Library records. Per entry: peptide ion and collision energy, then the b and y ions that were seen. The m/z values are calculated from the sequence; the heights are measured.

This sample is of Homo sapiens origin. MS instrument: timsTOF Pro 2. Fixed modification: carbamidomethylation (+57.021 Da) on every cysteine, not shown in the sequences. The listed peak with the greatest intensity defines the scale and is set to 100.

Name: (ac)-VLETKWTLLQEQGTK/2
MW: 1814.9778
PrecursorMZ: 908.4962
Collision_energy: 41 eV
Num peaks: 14
305.182 76 y3
433.241 19 y4
562.283 31 y5
613.356 56 b5
690.342 35 y6
799.435 26 b6
803.426 71 y7
900.483 43 b7
916.510 100 y8
1013.567 34 b8
1017.557 63 y9
1126.651 22 b9
1203.637 72 y10
1254.709 55 b10

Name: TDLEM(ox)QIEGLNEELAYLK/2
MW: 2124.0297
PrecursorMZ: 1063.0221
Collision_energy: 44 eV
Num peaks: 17
423.260 39 y3
459.209 66 b4
494.297 64 y4
606.244 12 b5
607.381 92 y5
734.303 94 b6
736.424 29 y6
847.387 71 b7
865.467 46 y7
976.429 48 b8
979.509 44 y8
1033.451 11 b9
1092.594 100 y9
1149.615 66 y10
1278.658 61 y11
1391.742 55 y12
1518.663 21 b13

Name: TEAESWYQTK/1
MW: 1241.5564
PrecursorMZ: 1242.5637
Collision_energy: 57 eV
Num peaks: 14
302.135 64 b3
376.219 49 y3
431.177 34 b4
518.209 80 b5
539.282 78 y4
704.289 100 b6
725.362 31 y5
812.394 47 y6
867.352 33 b7
941.436 30 y7
995.411 55 b8
1012.473 32 y8
1096.458 25 b9
1141.516 23 y9

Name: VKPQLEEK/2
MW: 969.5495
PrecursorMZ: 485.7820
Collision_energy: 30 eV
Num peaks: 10
228.171 5 b2
276.155 4 y2
405.198 5 y3
453.282 3 b4
518.282 19 y4
646.341 5 y5
695.409 3 b6
743.393 100 y6
824.451 4 b7
871.488 6 y7